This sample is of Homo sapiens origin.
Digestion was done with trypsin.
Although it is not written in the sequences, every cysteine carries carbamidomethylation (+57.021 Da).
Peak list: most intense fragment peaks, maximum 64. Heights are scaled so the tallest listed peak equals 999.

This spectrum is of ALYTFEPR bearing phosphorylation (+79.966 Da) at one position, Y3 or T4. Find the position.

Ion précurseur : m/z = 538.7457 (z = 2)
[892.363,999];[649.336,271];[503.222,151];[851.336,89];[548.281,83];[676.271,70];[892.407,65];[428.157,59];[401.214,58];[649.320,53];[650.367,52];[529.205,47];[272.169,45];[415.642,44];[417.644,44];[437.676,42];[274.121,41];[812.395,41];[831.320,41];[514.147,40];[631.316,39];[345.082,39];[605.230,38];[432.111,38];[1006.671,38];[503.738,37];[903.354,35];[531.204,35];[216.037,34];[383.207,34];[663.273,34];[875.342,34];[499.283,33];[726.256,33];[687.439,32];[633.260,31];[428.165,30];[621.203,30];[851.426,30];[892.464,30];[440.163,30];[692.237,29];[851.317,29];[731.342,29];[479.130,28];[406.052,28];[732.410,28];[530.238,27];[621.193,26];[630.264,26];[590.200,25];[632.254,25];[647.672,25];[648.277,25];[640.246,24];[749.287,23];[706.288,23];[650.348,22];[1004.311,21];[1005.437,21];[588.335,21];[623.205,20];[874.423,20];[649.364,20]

The modification lies on Y3, hence ALY[+79.9663]TFEPR. Y3 accounts for b(3) at 428.157 and y(5) at 649.336, which T4 cannot do.

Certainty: confident
Annotated peaks: y(6) (892.36); y(5) (649.34); y(7)++ (503.22); y(4) (548.28); b(5) (676.27); b(3) (428.16); y(3) (401.21); b(4) (529.21); y(2) (272.17); y(6)-H2O++ (437.68); y(5)-H2O (631.32); internal Y[+79.9663]T (345.08); y(3)-H2O (383.21); y(6)-NH3 (875.34); p-NH3++ (530.24); internal Y[+79.9663]TFE (621.19); a(5) (648.28); y(7) (1005.44)